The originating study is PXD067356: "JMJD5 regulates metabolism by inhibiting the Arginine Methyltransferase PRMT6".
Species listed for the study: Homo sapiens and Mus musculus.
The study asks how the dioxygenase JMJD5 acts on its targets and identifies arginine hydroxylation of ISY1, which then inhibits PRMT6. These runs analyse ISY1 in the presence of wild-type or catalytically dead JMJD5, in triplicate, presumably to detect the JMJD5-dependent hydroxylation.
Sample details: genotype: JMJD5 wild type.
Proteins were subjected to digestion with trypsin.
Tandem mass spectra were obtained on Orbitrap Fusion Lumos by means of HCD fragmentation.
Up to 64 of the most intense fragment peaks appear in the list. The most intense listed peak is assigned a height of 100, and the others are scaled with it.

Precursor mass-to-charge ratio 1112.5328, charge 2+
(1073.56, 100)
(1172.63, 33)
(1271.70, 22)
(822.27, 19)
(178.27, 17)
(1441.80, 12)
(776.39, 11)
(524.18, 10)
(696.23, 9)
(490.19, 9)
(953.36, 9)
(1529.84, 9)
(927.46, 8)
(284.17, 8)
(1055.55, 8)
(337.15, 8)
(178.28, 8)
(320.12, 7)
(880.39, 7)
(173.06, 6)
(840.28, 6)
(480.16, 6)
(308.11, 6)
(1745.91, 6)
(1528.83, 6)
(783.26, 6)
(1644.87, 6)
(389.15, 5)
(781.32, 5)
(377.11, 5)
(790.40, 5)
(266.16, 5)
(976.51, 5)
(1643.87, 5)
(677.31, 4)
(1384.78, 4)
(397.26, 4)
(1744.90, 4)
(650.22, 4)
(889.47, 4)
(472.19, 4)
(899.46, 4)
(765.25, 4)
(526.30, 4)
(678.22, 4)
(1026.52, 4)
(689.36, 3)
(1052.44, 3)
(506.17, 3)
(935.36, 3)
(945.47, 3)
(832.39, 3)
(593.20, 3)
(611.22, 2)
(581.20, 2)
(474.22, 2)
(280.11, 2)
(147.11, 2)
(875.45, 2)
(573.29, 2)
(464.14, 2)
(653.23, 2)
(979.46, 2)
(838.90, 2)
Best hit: (carb)-EFC(cam)TDSGLVVPSISYELHK
Chance of being right: 0.90
Mods: carbamylation on the N-terminus and carbamidomethylation on C3
Bonds covered: 18 of 18
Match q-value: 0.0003
Protein's organism: Homo sapiens
Fragment annotation: y1 = 147.11 | y2 = 284.17 | y3 = 397.26 | y4 = 526.30 | y5 = 689.36 | y6 = 776.39 | y7 = 889.47 | y8 = 976.51 | y9 = 1073.56 | y10 = 1172.63 | y11 = 1271.70 | y12 = 1384.78 | y13 = 1441.80 | y14 = 1528.83 | y15 = 1643.87 | y16 = 1744.90 | y18^2+ = 1026.52 | b1 = 173.06 | b2 = 320.12 | b3 = 480.16 | b4 = 581.20 | b5 = 696.23 | b6 = 783.26 | b7 = 840.28 | b8 = 953.36 | b9 = 1052.44 | y2-H2O = 266.16 | y9-H2O = 1055.55 | b5-H2O = 678.22 | b6-H2O = 765.25 | b7-H2O = 822.27 | b8-H2O = 935.36 | FC(cam)-CO internal = 280.11 | FC(cam) internal = 308.11 | C(cam)TD internal = 377.11 | C(cam)TDS internal = 464.14 | FC(cam)TD internal = 524.18 | PSISYE internal = 677.31 | y14 13C = 1529.84 | y15 13C = 1644.87 | y16 13C = 1745.91